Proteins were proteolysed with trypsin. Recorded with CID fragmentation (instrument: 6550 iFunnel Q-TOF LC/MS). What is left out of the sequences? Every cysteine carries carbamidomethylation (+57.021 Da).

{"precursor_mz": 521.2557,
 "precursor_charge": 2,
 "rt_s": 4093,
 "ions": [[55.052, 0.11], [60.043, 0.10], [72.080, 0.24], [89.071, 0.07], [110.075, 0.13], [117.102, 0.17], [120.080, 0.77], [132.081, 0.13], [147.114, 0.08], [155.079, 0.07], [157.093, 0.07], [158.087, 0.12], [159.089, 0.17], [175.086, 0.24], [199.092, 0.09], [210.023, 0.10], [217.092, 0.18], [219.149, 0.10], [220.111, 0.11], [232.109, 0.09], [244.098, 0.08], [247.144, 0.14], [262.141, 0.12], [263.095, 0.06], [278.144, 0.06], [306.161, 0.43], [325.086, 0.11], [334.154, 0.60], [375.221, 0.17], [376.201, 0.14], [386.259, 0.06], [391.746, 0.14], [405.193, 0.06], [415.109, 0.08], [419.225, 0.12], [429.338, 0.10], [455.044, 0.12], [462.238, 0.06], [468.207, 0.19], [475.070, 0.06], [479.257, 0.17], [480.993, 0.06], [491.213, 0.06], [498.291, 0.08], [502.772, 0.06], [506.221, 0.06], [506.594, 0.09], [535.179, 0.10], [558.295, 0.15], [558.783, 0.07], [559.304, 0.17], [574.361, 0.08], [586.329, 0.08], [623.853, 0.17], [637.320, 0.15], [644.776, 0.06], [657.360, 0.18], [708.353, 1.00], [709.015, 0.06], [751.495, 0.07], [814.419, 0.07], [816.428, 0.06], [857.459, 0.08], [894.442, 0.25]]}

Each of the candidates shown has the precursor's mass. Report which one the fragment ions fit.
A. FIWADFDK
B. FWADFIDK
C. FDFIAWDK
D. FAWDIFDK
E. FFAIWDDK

Candidate B. In terms of matched b and y ions, the counts are 3 for A, 8 for B, 3 for C, 5 for D and 4 for E.

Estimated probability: 0.99
Peaks accounted for:
m/z 120.08: Imm-F
m/z 147.11: y1
m/z 159.09: Imm-W
m/z 262.14: y2
m/z 306.16: a2
m/z 334.15: b2
m/z 375.22: y3
m/z 405.19: b3
m/z 491.21: int. DFID
m/z 637.32: y5
m/z 708.35: y6
m/z 894.44: y7